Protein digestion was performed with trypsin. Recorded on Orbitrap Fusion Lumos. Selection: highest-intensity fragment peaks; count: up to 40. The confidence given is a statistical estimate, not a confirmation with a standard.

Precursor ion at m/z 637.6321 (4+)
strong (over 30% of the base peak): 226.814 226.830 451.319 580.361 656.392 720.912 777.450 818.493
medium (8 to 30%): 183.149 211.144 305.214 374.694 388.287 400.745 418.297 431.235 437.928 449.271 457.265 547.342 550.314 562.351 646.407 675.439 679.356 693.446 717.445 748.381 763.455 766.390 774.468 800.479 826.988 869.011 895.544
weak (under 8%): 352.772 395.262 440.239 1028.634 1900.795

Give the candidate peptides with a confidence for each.
[TMTpro]-SSAESLK[TMTpro]EIVTTIEK[TMTpro] (very strong)

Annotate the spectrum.
305.21 cleaved tag, 451.32 y1, 550.31 b3, 562.35 y2-H2O, 580.36 y2, 656.39 b7^2, 675.44 y3-H2O, 679.36 b4, 693.45 y3, 720.91 b8^2, 748.38 b5-H2O, 766.39 b5, 777.45 b9^2, 826.99 b10^2, 895.54 y5

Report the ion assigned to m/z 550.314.
m/z 550.314 is labelled b3, which refers to the first 3 residues (SSA), charge 1+.

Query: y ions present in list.
y1, y2, y3 and y5.